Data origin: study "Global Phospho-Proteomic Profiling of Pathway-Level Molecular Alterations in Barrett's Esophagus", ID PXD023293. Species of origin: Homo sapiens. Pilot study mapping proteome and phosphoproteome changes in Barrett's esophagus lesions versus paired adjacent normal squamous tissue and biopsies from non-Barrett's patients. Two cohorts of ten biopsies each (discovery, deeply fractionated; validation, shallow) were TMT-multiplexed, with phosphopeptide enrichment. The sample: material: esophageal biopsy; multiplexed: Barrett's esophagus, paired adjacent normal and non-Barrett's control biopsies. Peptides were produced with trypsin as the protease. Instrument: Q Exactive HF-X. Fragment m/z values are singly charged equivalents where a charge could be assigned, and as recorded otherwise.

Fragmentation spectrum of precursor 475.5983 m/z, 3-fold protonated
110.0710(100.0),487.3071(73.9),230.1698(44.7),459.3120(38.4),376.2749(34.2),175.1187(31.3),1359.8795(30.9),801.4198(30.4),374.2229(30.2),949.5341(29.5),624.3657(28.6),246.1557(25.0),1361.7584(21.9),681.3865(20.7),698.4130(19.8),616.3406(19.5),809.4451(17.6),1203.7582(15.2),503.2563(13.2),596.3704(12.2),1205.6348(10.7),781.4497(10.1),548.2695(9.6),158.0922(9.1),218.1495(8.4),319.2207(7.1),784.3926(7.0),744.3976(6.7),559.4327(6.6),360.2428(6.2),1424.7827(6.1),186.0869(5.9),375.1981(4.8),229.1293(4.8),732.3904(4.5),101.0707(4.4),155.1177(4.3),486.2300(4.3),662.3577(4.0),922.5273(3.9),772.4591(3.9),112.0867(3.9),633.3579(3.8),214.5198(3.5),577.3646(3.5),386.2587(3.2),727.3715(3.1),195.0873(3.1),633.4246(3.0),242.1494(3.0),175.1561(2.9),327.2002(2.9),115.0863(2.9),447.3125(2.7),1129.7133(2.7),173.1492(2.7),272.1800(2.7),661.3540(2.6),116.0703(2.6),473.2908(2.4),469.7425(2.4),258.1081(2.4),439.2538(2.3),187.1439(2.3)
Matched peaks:
| m/z | ion |
|---|---|
| 175.12 | y1 +R |
| 246.16 | y2 +A |
| 375.20 | y3 +E |
| 503.26 | y4 +Q |
| 616.34 | y5 +L |
| 744.40 | y6 +Q |
| 801.42 | y7 +G |
| 469.74 | y8^2+ +H |
| 374.22 | b2 +(tmt)-SG |
| 487.31 | b3 +L |
| 624.37 | b4 +H |
| 681.39 | b5 +G |
| 809.45 | b6 +Q |
| 922.53 | b7 +L |
| 158.09 | y1-NH3 |
| 229.13 | y2-NH3 |
| 486.23 | y4-NH3 |
| 727.37 | y6-NH3 |
| 784.39 | y7-NH3 |
| 459.31 | a3 |
| 596.37 | a4 |
| 781.45 | a6 |
| 1424.78 | precursor |
| 186.09 | GQ internal |
| 195.09 | HG internal |
| 242.15 | QL internal |
| 258.11 | QE internal |
| 101.07 | immonium Q |
| 110.07 | immonium H |
| 112.09 | immonium R-NH3 |
| 230.17 | cleaved tag |
ID: (tmt)-SGLHGQLQEAR (near certain)
Mods: a TMT 6/10/11-plex tag on the N-terminus | Precursor error: -0.3 ppm | Explained intensity: 68% | Bond coverage: 9 of 10 | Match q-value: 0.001 | Protein: Ribosome-binding protein 1 (RRBP1, Q9P2E9) | Stretches of unproven order: S1-G2